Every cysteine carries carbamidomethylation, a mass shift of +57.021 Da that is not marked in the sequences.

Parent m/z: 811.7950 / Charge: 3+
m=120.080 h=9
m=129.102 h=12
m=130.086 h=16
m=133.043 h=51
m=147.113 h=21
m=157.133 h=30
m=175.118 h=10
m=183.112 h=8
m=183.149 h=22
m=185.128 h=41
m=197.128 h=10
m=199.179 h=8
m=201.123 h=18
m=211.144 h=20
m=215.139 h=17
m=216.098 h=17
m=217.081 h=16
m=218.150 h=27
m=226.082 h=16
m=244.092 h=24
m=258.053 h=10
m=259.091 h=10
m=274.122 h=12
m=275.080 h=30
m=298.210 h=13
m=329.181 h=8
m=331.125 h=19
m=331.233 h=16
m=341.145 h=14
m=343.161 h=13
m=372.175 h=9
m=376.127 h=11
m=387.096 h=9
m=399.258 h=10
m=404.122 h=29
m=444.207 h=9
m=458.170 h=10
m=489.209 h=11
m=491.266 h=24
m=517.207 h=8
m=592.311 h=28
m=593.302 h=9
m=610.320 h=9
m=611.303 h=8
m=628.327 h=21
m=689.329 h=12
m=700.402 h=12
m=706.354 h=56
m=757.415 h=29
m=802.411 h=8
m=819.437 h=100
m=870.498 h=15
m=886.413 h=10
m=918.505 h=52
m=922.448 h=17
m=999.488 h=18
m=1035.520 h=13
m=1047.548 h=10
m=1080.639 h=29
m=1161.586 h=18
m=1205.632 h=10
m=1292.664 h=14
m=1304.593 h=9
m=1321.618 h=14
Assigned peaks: 175.12 = y1 +R; 700.40 = y6; 757.42 = y7 +G; 870.50 = y8 +I; 1080.64 = y10 +PL; 918.51 = y17-NH3 2+; 199.18 = a2; 120.08 = Imm-F
Putative IDs:
  LISGPITFAPENIPLIGPVSELR (prob. 60%)
Observed mass: 2432.363 Da
Probably mixed in: LAITNDLEEICNEVLNTCLAK [z=3] - 147.11 = y1; 185.13 = b2; 218.15 = y2; 298.21 = b3; 331.23 = y3; 399.26 = b4; 491.27 = y4; 592.31 = y5; 628.33 = b6; 706.35 = y6; 819.44 = y7; 1047.55 = y9; 1161.59 = y10; 1321.62 = y11

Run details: The specimen is from Trichoplax sp. H2. Conditions of this sample: material: whole animals. The digestion used trypsin. Spectra were recorded on Q Exactive using HCD fragmentation.